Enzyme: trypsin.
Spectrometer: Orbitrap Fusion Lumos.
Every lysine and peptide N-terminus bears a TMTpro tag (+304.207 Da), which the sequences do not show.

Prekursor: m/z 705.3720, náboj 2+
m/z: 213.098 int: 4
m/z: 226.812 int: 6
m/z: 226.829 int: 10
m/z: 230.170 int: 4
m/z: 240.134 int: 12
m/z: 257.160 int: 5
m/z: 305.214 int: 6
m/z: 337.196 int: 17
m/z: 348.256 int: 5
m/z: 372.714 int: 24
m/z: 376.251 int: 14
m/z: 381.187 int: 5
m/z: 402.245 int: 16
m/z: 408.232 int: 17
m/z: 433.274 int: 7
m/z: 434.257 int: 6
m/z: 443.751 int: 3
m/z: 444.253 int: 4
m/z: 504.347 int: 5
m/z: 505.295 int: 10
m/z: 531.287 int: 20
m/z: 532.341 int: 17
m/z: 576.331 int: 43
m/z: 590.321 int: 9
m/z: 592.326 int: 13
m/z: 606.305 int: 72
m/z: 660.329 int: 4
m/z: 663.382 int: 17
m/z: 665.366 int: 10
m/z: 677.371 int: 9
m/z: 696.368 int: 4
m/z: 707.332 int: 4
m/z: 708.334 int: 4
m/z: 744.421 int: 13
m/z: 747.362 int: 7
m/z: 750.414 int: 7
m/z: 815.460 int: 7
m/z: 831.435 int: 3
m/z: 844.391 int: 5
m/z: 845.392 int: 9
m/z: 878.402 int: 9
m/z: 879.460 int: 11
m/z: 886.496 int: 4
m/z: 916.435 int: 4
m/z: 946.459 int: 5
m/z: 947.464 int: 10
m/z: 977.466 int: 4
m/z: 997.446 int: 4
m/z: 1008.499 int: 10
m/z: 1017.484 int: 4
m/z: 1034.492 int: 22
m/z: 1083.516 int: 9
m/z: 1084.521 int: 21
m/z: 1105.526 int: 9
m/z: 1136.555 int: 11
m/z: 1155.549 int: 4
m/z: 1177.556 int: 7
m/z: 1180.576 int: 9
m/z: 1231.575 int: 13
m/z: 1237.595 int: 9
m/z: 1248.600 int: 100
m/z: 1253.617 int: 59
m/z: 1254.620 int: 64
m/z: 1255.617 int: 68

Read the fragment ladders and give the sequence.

Since the precursor at m/z 705.3720 has charge 2+, its neutral mass is 1408.729 Da.

y ions: C-terminus first, starting mass water plus a proton (19.018):
y 402.245: +383.227 = residues not identified by this step
y 531.287: +129.042 = E
y 660.329: +129.042 = E
y 747.362: +87.033 = S
y 878.402: +131.040 = M
y 977.466: +99.064 = V
y 1034.492: +57.026 = G
MH+ exceeds the last y ion by 375.24, corresponding to A with the terminal +304.21

b ions: N-terminus first, starting mass one proton (1.007):
b1 376.251: +375.244 = A with the terminal +304.21
b2 433.274: +57.023 = G
b3 532.341: +99.067 = V
b4 663.382: +131.041 = M
b5 750.414: +87.032 = S
b6 879.460: +129.046 = E
b7 1008.499: +129.039 = E
b8 1136.555: +128.056 = Q
Step from the final b ion to the whole peptide (MH+ - H2O): 255.17 = a gap consistent with R + V

What the steps support is AGVMSEEQ<gap 255.17>; they leave the rest open.

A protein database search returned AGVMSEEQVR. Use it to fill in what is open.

Gap 255.17 -> VR (255.170)
Its calculated mass is 1408.731 Da, and the precursor gives 1408.729.

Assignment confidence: 99%
Fragment matches:
y3	402.245
y4	531.287
y5	660.329
y6	747.362
y7	878.402
y8	977.466
y9	1034.492
b1	376.251
b2	433.274
b3	532.341
b4	663.382
b5	750.414
b6	879.460
b7	1008.499
b8	1136.555
y2-NH3	257.160
a1	348.256
a3	504.347
prec-H2O²⁺	696.368
cleaved tag	305.214